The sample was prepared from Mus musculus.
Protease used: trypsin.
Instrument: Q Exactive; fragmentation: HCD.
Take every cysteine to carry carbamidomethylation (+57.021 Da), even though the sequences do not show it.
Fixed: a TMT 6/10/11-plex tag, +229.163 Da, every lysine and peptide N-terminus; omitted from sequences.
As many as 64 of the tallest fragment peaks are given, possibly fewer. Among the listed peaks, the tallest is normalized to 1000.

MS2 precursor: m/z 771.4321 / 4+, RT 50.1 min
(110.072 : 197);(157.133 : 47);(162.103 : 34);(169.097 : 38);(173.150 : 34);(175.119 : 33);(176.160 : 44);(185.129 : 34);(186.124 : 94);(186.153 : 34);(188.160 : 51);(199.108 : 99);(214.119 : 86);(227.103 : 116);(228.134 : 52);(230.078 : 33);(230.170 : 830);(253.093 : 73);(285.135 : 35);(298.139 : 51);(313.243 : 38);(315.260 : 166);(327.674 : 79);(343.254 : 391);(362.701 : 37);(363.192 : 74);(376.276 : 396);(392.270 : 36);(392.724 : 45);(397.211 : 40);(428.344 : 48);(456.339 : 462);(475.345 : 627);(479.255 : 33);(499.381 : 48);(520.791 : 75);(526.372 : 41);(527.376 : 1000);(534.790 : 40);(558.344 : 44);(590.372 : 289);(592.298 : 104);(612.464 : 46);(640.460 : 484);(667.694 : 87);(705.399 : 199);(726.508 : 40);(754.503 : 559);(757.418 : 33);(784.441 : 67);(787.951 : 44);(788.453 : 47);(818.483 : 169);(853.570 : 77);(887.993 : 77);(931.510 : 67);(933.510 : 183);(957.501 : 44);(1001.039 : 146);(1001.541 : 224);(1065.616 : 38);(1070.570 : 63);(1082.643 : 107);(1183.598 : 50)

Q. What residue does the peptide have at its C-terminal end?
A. Lysine, i.e. K.

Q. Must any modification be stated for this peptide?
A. No modifications to list.

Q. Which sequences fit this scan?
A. IIAINVNDPEAEKFHDIDDVK, probability 99%

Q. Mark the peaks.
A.
110.072	imm(H)
157.133	internal IA-28
185.129	internal IA
186.124	internal NV-28
199.108	internal PE-28
214.119	internal NV
227.103	internal PE
228.134	internal IN
230.078	internal ND
230.170	cleaved tag
253.093	internal HD
285.135	internal FH
298.139	internal PEA
315.260	a(1)
343.254	b(1)
376.276	y(1)
428.344	a(2)
456.339	b(2)
475.345	y(2)
499.381	a(3)
527.376	b(3)
558.344	internal AEK
590.372	y(3)
612.464	a(4)
640.460	b(4)
667.694	y(13)^3
705.399	y(4)
726.508	a(5)
754.503	b(5)
757.418	internal KFHD
784.441	internal PEAEK
787.951	y(9)^2
788.453	y(9)^2 13C
818.483	y(5)
853.570	b(6)
887.993	y(11)^2
931.510	internal PEAEKF
933.510	y(6)
1001.039	y(13)^2
1001.541	y(13)^2 13C
1065.616	b(8)-17
1070.570	y(7)
1082.643	b(8)